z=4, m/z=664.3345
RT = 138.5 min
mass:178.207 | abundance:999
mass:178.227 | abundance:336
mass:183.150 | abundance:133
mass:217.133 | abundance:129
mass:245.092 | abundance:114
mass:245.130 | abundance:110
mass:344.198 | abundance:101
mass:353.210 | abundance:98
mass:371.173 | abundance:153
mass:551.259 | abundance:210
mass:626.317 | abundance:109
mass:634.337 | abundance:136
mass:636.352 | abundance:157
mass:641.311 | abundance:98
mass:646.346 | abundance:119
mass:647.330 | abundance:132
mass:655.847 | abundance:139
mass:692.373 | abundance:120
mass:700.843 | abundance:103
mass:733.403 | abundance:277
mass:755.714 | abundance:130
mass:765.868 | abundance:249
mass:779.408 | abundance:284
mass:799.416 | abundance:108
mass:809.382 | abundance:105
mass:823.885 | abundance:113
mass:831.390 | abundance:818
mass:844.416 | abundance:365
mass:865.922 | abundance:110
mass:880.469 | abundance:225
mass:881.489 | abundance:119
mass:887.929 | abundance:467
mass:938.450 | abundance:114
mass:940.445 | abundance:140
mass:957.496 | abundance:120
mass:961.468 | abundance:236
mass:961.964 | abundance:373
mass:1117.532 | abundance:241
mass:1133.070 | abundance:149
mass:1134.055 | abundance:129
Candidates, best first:
1) FNKPFVFLMIEQNTKSPLFMGK plus a calcium ion in place of two protons (+37.947 Da), site not determined, low
Annotation: 831.390 = y14++, 887.929 = y15++, 961.964 = y16++ iso1, 779.408 = y7, 733.403 = b6, 765.868 = y13++, 961.468 = y16++, 880.469 = b7, 1133.070 = y19++, 634.337 = b5, 755.714 = y19+++, 217.133 = internal PF-CO, 692.373 = y6, 245.092 = b2-NH3, 938.450 = b15++, 823.885 = b13++, 245.130 = internal PF, 344.198 = internal PFV, 641.311 = y16+++

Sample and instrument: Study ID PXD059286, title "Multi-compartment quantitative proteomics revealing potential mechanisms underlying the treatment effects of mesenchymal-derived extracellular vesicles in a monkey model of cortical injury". Derived from Macaca mulatta. Cleavage enzyme: trypsin. For these measurements the instrument was Orbitrap Fusion Lumos and fragmentation was done by HCD.